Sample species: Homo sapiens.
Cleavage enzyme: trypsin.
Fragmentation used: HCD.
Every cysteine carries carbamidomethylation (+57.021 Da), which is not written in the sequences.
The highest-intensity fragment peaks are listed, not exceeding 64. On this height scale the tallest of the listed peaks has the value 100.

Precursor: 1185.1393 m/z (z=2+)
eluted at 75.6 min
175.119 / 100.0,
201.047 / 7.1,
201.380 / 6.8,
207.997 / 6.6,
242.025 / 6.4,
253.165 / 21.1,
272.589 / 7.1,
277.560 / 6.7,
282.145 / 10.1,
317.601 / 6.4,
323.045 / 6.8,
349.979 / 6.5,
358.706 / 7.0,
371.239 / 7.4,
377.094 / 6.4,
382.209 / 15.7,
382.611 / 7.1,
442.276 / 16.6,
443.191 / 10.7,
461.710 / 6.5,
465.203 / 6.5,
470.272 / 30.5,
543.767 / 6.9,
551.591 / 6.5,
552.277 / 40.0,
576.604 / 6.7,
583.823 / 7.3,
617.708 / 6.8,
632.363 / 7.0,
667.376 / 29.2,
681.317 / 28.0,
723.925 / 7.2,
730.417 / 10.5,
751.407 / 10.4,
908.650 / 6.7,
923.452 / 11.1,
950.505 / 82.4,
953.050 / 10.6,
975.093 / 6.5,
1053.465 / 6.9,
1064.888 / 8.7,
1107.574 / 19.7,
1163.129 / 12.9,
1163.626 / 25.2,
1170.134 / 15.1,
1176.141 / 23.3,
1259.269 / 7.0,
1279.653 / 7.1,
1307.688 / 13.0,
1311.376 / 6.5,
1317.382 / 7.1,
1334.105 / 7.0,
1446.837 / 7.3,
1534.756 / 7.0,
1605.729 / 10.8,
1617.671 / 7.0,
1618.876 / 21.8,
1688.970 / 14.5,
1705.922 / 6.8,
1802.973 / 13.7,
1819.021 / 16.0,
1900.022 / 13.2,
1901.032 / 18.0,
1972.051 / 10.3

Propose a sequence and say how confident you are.
LREAPPSPLTSLALLEEYVDR (high, 99%)

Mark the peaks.
y1 (175.119), y4 (552.277), y5 (681.317), y7 (923.452), y9 (1107.574), y11 (1307.688), y14 (1618.876), y15 (1705.922), y16 (1802.973), y17 (1900.022), y17++ (950.505), b4 (470.272), b7 (751.407), b13++ (667.376), b14 (1446.837), b14++ (723.925), b16 (1688.970), b2-NH3 (253.165), b3-NH3 (382.209), a3 (371.239), a4 (442.276), precursor-H2O++ (1176.141), internal PPS (282.145), y17 iso1 (1901.032)

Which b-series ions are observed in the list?
b4, b7, b13, b14 and b16.

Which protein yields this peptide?
EMILIN-3 (EMILIN3, Q9NT22), residues 286 to 306.